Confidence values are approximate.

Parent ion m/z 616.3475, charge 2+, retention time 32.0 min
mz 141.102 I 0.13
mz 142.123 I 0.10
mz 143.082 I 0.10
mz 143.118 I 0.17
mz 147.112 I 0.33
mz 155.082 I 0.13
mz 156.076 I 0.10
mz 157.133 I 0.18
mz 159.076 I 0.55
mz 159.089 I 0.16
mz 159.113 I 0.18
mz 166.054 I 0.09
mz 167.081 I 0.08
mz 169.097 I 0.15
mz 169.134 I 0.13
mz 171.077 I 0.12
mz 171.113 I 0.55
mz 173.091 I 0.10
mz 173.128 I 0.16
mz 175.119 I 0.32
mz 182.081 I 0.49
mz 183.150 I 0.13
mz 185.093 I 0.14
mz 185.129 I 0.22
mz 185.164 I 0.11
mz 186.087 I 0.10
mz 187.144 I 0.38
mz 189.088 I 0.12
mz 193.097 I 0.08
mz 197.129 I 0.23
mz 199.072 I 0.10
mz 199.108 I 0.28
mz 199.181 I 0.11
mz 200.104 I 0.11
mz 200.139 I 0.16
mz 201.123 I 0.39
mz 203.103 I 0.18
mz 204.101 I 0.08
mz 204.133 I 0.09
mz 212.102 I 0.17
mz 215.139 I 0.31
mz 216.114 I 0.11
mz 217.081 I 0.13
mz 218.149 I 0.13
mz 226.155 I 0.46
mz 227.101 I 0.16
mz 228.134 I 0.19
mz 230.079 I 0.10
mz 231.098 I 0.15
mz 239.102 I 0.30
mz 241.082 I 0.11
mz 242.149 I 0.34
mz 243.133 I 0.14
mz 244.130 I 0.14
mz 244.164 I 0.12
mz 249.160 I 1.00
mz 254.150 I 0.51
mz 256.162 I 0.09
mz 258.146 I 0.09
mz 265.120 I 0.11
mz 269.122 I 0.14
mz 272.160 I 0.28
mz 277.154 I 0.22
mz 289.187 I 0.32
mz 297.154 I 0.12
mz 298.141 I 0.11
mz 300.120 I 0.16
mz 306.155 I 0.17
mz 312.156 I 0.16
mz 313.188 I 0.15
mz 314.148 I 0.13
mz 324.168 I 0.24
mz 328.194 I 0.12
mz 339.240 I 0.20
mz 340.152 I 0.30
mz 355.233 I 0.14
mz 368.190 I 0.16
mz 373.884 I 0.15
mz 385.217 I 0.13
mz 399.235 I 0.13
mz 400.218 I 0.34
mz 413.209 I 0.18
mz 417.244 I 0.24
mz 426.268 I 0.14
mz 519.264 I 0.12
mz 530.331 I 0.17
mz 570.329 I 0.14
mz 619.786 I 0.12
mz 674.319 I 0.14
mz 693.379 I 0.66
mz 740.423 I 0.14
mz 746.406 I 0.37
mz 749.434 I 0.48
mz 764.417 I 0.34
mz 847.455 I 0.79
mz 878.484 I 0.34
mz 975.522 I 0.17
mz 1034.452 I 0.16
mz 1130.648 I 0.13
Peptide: IGTLTESIQAAK (confidence 0.99)
Chemical formula: C53H94N14O19 | Matched intensity: 25% | Cleavages seen: 9 of 11 | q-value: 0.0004 | Protein match: Enolase (MMYC01_204193, A0A175W3F4) | Position in protein: 351-362 | Order not fixed by the main ion series: I1-G2, E6-S7
Fragment matches:
* 143.118 = a2
* 147.112 = y1
* 171.113 = b2
* 200.139 = y2-H2O
* 201.123 = y2-NH3
* 218.149 = y2
* 244.164 = a3
* 254.150 = b3-H2O
* 272.160 = b3
* 289.187 = y3
* 313.188 = internal IQA
* 399.235 = y4-H2O
* 400.218 = y4-NH3
* 417.244 = y4
* 530.331 = y5
* 746.406 = y7
* 847.455 = y8

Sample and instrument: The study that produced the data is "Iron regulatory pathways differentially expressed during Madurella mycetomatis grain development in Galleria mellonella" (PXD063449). The sample comes from Madurella mycetomatis. Sample conditions: strain: MM55; material: mycelia; treatment: iron limitation; time: 7 days; medium: iron-deplete yeast nitrogen base with glucose and glutamine, pH 6.5; extract: SDS lysate, FASP tryptic digest. Proteins were proteolysed with trypsin. Fragment spectra were generated by HCD and measured on Q Exactive.